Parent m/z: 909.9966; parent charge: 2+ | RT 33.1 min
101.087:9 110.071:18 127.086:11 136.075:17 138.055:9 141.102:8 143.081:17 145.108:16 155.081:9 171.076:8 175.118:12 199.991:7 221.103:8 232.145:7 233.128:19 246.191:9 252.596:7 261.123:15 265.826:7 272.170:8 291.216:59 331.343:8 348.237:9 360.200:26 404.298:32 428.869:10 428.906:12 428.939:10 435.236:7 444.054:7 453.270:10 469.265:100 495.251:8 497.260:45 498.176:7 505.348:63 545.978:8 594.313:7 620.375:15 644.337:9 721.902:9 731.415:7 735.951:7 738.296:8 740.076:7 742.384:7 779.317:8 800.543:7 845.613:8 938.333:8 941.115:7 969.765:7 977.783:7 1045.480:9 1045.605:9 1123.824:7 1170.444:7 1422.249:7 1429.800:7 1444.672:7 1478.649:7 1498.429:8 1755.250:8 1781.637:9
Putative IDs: {"[iTRAQ4plex]-SQHPYVLTEDTLK[iTRAQ4plex]": "high, 99%"}
PTMs: an iTRAQ 4-plex tag on the N-terminus and an iTRAQ 4-plex tag on K13
Elemental formula: C76[13C]6H131N19[15N]2O25
Theoretical neutral mass: 1817.9767 Da
Precursor error: +1.1 ppm
Explained intensity: 49%
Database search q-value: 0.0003
Protein: Collagen alpha-3(VI) chain (COL6A3, P12111)
Precursor neutral mass: 1817.979 Da
Fragment annotation:
ion	m/z
immonium H	110.071
immonium Y	136.075
b1	232.145
internal PY-CO	233.128
internal PY	261.123
y1	291.216
b2	360.200
y2	404.298
a3	469.265
b3	497.260
y3	505.348
b4	594.313
y4	620.375

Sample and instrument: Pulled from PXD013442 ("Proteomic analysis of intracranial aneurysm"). The sample comes from Homo sapiens. Pooled tissue disrupted in liquid nitrogen, lysed in 0.5% SDS/100 mM TEAB, BCA assay; serum pooled and depleted with MARS-14 column; iTRAQ labelling; LC-MS/MS on LTQ Orbitrap. Sample conditions: material: brain vessel tissue; groups in itraq mix: control and three intracranial aneurysm subgroups (pooled). Proteins were digested with trypsin. Fragmentation was carried out by HCD, with LTQ Orbitrap as the instrument.